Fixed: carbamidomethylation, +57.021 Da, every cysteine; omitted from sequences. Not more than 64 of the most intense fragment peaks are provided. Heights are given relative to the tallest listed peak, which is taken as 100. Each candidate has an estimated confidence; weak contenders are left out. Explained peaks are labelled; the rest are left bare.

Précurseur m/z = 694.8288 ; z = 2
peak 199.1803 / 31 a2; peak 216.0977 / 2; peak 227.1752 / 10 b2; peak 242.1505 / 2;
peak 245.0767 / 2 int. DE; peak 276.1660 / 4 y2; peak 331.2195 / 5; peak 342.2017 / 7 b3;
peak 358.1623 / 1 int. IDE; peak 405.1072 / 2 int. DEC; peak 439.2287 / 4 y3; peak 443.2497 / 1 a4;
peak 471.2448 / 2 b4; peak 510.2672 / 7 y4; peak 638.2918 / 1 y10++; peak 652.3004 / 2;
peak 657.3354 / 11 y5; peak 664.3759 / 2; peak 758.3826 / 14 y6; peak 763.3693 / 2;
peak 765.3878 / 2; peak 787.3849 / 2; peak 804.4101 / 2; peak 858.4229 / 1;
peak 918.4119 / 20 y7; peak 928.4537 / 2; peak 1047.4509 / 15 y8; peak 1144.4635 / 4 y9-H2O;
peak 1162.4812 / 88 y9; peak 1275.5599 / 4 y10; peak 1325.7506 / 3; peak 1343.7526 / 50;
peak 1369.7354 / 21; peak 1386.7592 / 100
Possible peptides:
1) LIDECTFAYTR (very strong, 99%)
PTMs: only the fixed ones
Elemental formula: C61H93N15O20S
Calculated mass: 1387.6442 Da
Mass error: -0.8 ppm
Explained intensity: 54%
Bonds covered: 9 of 10
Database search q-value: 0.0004
Organism: Pseudomonas aeruginosa
Order not fixed by the main ion series: T10-R11

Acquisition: In terms of species, the sample is from Pseudomonas aeruginosa BWHPSA046. Sample details: strain: PAO1; material: total cell lysate; extract: streptavidin enrichment of desthiobiotin-clicked proteins. Protein digestion was performed with trypsin. The experiment used Q Exactive Plus as its mass spectrometer. The peak lists were processed by MaxQuant, which moves fragments of known charge to their 1+ m/z.